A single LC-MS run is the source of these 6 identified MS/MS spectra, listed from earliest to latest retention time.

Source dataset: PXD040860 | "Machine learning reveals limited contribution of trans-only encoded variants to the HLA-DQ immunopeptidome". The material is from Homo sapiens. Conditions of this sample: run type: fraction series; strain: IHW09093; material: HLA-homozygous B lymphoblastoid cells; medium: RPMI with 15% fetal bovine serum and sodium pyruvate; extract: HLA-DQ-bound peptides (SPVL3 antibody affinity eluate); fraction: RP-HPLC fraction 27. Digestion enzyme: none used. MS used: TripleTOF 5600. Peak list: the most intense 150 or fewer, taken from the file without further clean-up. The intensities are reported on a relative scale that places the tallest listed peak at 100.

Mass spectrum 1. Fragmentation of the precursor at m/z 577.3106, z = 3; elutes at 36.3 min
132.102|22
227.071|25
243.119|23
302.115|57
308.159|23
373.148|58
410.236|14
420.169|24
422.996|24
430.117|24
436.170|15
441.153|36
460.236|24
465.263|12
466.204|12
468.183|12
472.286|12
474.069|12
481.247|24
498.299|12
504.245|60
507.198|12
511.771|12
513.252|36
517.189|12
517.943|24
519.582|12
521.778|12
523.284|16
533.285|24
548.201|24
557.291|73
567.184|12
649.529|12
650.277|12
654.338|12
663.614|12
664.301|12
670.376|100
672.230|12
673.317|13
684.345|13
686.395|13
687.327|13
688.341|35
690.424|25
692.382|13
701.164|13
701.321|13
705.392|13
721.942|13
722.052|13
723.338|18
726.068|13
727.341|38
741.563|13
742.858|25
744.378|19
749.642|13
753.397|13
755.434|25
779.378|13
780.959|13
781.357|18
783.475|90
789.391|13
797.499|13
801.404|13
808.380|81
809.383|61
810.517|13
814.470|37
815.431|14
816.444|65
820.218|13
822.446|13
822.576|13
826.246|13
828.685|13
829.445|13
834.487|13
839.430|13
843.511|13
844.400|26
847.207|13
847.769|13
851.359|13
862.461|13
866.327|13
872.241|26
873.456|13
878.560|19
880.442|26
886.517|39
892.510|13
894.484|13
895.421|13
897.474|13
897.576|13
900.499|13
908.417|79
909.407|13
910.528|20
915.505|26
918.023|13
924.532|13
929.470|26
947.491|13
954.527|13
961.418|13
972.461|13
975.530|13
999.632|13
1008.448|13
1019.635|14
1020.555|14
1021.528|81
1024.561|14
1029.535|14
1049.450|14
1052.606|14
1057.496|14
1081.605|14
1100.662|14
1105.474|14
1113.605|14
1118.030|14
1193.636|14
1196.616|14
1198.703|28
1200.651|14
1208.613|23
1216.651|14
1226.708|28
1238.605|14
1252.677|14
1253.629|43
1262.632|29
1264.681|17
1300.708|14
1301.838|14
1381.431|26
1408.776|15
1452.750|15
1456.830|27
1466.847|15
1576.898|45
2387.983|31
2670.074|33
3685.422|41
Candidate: RMATPLLMQALPM(ox)GAL
How sure: very strong, 98%
Chemical formula: C75H132N20O20S3
Mass error: +0.6 ppm
Bonds covered: 9 of 15
Protein: HLA class II histocompatibility antigen gamma chain (CD74, P04233)
Ions assigned:
132.102 → y1
302.115 → PM(ox)G internal
460.236 → b4
504.245 → y5
513.252 → b9-17^2+
521.778 → b9^2+
557.291 → b5
670.376 → b6
783.475 → b7
816.444 → y8
897.474 → b8-17
947.491 → y9
1024.561 → b9-18
1113.605 → b10
1198.703 → a11
1226.708 → b11
1253.629 → y12-17
1452.750 → b13-18

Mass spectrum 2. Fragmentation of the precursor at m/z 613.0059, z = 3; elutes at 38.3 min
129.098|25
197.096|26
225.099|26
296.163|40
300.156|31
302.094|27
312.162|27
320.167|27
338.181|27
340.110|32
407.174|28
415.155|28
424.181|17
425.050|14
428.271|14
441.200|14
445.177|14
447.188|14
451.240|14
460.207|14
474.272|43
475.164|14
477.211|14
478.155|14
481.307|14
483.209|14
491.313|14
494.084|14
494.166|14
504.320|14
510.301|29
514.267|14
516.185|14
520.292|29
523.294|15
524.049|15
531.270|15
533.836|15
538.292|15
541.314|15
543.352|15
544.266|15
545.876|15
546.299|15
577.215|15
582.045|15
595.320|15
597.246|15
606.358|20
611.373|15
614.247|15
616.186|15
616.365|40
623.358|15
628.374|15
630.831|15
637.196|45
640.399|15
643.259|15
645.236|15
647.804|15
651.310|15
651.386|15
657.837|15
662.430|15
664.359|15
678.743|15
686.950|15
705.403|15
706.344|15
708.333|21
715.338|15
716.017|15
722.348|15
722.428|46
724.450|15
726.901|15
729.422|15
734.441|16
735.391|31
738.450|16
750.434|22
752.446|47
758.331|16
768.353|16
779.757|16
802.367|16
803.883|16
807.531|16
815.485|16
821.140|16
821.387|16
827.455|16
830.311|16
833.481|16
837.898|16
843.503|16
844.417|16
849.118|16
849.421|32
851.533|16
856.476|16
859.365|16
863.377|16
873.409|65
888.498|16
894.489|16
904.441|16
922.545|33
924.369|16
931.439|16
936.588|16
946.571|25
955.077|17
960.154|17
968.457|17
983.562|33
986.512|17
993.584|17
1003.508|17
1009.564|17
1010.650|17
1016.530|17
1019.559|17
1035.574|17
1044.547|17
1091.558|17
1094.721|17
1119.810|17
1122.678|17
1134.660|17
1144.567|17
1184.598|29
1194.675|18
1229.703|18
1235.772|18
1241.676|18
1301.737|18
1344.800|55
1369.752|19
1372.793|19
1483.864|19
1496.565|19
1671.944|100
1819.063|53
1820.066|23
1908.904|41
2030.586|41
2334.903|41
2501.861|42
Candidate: LSHSLLVTLASHLPSDF
How sure: very strong, 99%
Chemical formula: C84H133N21O25
Mass error: +9.6 ppm
Bonds covered: 11 of 16
Protein: Hemoglobin subunit alpha (HBA, P01966)
Ions assigned:
320.167 → b3-18
338.181 → b3
447.188 → y4-18
510.301 → a5
520.292 → b5-18
538.292 → b5
544.266 → y10^2+
546.299 → y15^3+
651.386 → b6
715.338 → y6
750.434 → b7
802.367 → y7
827.455 → b16-18^2+
833.481 → b8-18
873.409 → y8
946.571 → b9-18
968.457 → y9-18
986.512 → y9
1122.678 → b11
1241.676 → b12-18
1344.800 → a13
1372.793 → b13
1671.944 → b16

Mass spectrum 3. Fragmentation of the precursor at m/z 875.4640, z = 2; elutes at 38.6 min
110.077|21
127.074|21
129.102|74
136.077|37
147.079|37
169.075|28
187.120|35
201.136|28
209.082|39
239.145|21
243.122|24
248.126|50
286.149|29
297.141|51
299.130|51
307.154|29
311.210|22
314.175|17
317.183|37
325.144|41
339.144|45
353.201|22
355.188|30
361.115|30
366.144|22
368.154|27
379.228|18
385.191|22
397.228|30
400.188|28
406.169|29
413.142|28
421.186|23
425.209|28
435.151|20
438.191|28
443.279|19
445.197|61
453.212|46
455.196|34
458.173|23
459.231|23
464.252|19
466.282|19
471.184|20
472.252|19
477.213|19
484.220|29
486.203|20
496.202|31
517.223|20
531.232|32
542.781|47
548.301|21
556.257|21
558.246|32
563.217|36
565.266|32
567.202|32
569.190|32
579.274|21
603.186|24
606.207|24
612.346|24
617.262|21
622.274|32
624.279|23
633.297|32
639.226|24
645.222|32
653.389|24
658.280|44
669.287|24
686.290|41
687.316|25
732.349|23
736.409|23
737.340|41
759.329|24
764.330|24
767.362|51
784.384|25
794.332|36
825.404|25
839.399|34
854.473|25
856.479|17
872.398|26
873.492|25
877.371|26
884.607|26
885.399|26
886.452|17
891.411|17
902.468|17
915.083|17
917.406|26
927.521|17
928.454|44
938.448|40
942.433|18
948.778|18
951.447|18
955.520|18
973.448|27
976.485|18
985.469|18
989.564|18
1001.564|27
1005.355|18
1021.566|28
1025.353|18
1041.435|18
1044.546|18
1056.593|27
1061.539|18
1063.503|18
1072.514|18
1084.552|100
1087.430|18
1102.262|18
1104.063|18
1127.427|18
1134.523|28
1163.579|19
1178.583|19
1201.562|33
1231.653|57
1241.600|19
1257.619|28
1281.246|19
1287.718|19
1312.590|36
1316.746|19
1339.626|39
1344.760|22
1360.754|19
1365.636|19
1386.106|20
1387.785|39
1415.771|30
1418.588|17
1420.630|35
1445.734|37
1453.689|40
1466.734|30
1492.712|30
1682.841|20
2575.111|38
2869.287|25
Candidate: QDRLVTLEEFLASTQ
How sure: strong, 90%
Chemical formula: C76H124N20O27
Mass error: +10.8 ppm
Bonds covered: 9 of 14
Protein: Nucleobindin-1 (NUCB1, Q02818)
Ions assigned:
147.079 → y1
248.126 → y2
400.188 → b3
542.781 → b9^2+
612.346 → b5
927.521 → a8
955.520 → b8
1084.552 → b9
1231.653 → b10
1316.746 → a11
1344.760 → b11
1387.785 → a12
1415.771 → b12

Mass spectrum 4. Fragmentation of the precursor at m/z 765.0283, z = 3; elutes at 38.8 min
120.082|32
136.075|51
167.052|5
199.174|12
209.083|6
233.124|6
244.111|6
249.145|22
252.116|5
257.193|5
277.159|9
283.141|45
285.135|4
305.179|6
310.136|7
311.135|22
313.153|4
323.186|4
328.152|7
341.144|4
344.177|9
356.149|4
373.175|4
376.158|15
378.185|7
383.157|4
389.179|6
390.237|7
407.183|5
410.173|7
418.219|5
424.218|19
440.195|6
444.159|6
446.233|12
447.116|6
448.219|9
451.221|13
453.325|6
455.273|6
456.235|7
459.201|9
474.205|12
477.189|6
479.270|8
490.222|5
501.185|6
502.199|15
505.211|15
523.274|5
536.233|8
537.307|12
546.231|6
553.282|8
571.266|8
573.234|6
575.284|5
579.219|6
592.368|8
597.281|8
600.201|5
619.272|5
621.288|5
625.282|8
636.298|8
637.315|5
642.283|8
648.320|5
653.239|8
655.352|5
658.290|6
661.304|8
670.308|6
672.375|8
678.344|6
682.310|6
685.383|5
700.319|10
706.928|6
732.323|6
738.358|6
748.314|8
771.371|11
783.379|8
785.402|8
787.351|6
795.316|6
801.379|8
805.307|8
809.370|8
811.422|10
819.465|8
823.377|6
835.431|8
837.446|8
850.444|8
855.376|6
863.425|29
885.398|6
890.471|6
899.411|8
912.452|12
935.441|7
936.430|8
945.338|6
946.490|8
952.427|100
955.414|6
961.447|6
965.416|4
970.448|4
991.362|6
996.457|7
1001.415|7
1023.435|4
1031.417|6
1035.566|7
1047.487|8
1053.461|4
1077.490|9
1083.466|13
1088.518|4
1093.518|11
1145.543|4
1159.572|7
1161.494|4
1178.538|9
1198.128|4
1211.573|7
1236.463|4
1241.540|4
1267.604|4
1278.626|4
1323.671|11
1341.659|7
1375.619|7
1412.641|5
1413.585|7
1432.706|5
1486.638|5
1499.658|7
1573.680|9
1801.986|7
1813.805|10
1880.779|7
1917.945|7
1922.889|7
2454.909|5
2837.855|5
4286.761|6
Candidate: FYLLYYTEFTPTEKDEYA
How sure: strong, 90%
Chemical formula: C111H149N19O34
Mass error: +5.1 ppm
Bonds covered: 9 of 17
Protein: Beta-2-microglobulin (B2M, P61769)
Ions assigned:
120.082 → imm. F
136.075 → imm. Y
283.141 → a2
310.136 → PTE-18 internal
311.135 → b2
313.153 → y5^2+
328.152 → PTE internal
373.175 → EKD internal
390.237 → YLL internal
424.218 → b3
536.233 → KDEY internal
537.307 → b4
571.266 → PTEKD internal
625.282 → y5
700.319 → PTEKDE internal
835.431 → a6
855.376 → y7
863.425 → b6
935.441 → y15^2+
946.490 → b7-18
952.427 → y8
1053.461 → y9
1093.518 → b8
1323.671 → b10-18
1341.659 → b10
1412.641 → y12-18
1413.585 → y12-17

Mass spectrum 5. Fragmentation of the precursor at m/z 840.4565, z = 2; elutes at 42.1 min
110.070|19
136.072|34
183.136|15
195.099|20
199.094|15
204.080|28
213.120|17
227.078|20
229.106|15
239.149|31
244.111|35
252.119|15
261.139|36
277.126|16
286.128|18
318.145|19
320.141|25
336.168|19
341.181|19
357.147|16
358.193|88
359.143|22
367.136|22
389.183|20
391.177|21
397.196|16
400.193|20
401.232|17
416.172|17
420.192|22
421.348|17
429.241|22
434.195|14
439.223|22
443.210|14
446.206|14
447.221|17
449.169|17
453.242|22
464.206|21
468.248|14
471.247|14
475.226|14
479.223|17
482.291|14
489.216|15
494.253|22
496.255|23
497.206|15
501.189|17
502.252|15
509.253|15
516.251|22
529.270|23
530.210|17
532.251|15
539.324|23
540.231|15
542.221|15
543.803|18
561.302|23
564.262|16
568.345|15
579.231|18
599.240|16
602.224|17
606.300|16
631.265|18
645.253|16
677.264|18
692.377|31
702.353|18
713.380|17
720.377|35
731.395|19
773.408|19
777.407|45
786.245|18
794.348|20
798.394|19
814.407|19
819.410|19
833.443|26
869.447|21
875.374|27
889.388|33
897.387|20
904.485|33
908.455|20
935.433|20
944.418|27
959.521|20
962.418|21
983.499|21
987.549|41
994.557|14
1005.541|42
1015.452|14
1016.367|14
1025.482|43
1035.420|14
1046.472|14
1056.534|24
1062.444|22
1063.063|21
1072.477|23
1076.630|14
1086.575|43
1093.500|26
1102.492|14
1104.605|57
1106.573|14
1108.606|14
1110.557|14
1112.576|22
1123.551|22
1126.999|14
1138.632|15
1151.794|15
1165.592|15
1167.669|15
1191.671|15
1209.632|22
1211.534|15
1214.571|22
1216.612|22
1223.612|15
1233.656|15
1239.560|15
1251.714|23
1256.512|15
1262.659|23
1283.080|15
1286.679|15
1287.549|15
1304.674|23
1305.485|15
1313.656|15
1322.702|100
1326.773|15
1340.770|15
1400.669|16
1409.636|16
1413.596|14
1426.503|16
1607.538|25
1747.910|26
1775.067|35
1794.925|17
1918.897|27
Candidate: LPHSGDIIATVFAPLE
How sure: very strong, 99%
Chemical formula: C78H122N18O23
Mass error: +3.2 ppm
Bonds covered: 8 of 15
Protein: Solute carrier family 53 member 1 (XPR1, Q9UBH6)
Ions assigned:
110.070 → imm. H
261.139 → y2
358.193 → y3
429.241 → y4
494.253 → b10-18^2+
543.803 → b11-18^2+
692.377 → a7
702.353 → b7-18
720.377 → b7
833.443 → b8
904.485 → b9
987.549 → b10-18
1005.541 → b10
1086.575 → b11-18
1104.605 → b11
1233.656 → b12-18
1251.714 → b12
1304.674 → b13-18
1322.702 → b13

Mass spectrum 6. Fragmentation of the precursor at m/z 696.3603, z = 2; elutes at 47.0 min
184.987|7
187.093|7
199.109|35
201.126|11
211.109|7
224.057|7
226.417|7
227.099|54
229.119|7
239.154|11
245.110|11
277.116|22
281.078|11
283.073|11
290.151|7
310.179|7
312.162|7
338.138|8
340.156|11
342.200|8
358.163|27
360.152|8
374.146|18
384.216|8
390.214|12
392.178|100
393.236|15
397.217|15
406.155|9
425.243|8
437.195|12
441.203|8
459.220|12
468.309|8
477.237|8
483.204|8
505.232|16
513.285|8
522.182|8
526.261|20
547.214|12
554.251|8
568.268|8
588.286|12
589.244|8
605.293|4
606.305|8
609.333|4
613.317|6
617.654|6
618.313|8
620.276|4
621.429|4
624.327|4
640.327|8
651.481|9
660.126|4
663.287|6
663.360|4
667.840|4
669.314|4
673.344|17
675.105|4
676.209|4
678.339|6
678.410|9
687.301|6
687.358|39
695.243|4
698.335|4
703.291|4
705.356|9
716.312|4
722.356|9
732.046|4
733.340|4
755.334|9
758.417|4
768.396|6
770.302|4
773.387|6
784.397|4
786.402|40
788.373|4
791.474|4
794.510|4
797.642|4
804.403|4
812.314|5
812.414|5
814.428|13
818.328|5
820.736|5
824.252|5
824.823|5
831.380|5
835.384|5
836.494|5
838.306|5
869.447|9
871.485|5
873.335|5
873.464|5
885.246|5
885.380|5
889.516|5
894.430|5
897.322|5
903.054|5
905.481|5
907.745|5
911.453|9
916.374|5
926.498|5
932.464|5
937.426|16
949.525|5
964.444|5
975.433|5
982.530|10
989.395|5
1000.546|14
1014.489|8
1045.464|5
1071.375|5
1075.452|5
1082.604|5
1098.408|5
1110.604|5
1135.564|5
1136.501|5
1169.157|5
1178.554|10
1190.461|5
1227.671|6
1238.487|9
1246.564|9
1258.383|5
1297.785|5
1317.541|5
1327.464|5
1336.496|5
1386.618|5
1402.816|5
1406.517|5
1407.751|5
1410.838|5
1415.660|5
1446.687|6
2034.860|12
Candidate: EVEFISVPVPEF
How sure: very strong, 99%
Chemical formula: C67H98N12O20
Mass error: +2.9 ppm
Bonds covered: 7 of 11
Protein: Integral membrane protein 2B (ITM2B, Q9Y287)
Ions assigned:
201.126 → a2
211.109 → b2-18
229.119 → b2
277.116 → y2-18
340.156 → b3-18
358.163 → b3
392.178 → y3
477.237 → a4
505.232 → b4
588.286 → y5
618.313 → b5
687.358 → y6
705.356 → b6
786.402 → b7-18
804.403 → b7
869.447 → y8-18
982.530 → b9-18
1000.546 → b9